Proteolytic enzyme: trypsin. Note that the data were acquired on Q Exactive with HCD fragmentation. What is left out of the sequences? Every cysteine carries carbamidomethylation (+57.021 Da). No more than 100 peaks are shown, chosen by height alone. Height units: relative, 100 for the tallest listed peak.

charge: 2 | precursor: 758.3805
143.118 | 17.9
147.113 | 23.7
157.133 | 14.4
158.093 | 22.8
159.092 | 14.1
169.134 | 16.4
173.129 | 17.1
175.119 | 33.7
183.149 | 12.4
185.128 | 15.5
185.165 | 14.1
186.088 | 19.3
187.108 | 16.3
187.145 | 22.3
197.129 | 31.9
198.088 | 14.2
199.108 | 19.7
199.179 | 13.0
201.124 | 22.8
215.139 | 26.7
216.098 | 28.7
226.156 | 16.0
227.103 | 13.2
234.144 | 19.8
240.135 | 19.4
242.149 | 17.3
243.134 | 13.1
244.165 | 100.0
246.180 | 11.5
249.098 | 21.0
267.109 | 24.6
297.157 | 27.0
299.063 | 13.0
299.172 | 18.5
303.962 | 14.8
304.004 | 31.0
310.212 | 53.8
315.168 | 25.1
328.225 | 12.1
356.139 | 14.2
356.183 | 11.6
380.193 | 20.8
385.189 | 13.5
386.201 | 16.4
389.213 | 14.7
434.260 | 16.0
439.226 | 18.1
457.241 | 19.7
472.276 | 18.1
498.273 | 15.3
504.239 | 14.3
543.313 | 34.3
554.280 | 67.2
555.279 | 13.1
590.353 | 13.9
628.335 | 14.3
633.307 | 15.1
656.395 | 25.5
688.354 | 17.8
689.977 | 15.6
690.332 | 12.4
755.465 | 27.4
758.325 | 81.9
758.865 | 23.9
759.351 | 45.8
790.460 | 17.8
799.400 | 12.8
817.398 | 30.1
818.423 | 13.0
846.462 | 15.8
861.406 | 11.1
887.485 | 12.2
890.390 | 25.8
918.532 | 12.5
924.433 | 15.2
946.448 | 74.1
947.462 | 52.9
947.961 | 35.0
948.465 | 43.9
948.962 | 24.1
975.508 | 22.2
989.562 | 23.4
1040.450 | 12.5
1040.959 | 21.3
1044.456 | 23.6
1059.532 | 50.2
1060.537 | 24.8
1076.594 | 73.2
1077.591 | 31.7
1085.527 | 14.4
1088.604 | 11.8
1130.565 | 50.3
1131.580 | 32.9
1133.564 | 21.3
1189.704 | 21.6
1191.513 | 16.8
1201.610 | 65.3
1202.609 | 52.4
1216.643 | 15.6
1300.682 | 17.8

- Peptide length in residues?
  Peptide length = 14 residues.

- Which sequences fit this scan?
  NTVAAIEEALDVDR
P(correct): 0.90

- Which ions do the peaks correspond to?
  946.448 is y8+ | 1201.610 is y11+ | 1202.609 is y11+ 13C | 1130.565 is y10+ | 1059.532 is y9+ | 175.119 is y1+ | 817.398 is y7+ | 216.098 is b2+ | 297.157 is b3-H2O+ | 315.168 is b3+ | 1060.537 is y9+ 13C | 158.093 is y1-NH3+ | 457.241 is b5+ | 439.226 is b5-H2O+ | 1300.682 is y12+ | 688.354 is y6+ | 242.149 is VAA internal | 386.201 is b4+ | 389.213 is y3+ | 504.239 is y4+ | 198.088 is b2-H2O+ | 799.400 is y7-H2O+
Another precursor seems to contribute: LTLLSAQSLGVSSLK [z=2] - 147.113 is y1+ | 215.139 is b2+ | 328.225 is b3+ | 434.260 is y4+ | 590.353 is y6+ | 989.562 is y10+ | 1076.594 is y11+